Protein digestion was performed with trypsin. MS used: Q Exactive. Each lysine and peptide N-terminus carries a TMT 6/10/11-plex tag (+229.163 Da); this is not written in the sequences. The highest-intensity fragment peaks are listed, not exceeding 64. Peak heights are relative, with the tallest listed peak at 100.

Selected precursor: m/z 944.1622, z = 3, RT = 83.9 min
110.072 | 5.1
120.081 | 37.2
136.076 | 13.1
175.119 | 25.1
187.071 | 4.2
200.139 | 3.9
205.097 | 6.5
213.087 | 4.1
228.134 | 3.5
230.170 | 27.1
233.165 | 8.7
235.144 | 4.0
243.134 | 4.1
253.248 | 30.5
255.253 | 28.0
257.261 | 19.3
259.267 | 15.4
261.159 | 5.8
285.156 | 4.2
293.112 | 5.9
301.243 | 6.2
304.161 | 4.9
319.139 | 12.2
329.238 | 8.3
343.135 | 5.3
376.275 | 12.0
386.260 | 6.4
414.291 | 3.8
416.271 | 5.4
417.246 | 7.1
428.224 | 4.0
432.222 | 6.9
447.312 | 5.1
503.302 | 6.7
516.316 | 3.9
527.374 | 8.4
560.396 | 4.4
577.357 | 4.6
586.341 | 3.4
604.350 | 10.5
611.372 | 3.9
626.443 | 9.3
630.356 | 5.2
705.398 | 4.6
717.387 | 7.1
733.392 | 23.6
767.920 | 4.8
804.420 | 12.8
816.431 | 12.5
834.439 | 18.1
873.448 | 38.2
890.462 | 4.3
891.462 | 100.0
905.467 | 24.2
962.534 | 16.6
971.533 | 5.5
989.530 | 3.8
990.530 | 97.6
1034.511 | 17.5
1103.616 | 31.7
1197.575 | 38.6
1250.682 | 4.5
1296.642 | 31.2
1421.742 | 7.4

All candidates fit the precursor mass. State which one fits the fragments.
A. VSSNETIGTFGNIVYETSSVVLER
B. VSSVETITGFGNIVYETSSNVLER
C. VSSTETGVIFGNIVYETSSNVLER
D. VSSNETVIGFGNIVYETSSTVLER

Chosen: C (VSSTETGVIFGNIVYETSSNVLER). b and y ions matched to peaks: 7 for A, 17 for B, 22 for C and 7 for D.

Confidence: very high
Fragment matches: immonium F (120.081); immonium Y (136.076); y1 (175.119); internal NI-CO (200.139); internal FG (205.097); internal NI (228.134); whole tag (230.170); internal IF-CO (233.165); internal LE (243.134); internal IF (261.159); internal GNI (285.156); internal YE (293.112); a1 (301.243); y2 (304.161); internal FGN (319.139); b1 (329.238); b2 (416.271); y3 (417.246); internal IFGN (432.222); b3 (503.302); y4 (516.316); b4-H2O (586.341); b4 (604.350); y5 (630.356); a5 (705.398); y6 (717.387); b5 (733.392); y7 (804.420); b6-H2O (816.431); b6 (834.439); b7-H2O (873.448); b7 (891.462); y8 (905.467); a8 (962.534); b8 (990.530); y9 (1034.511); b9 (1103.616); y10 (1197.575); b10 (1250.682); y11 (1296.642); b12 (1421.742)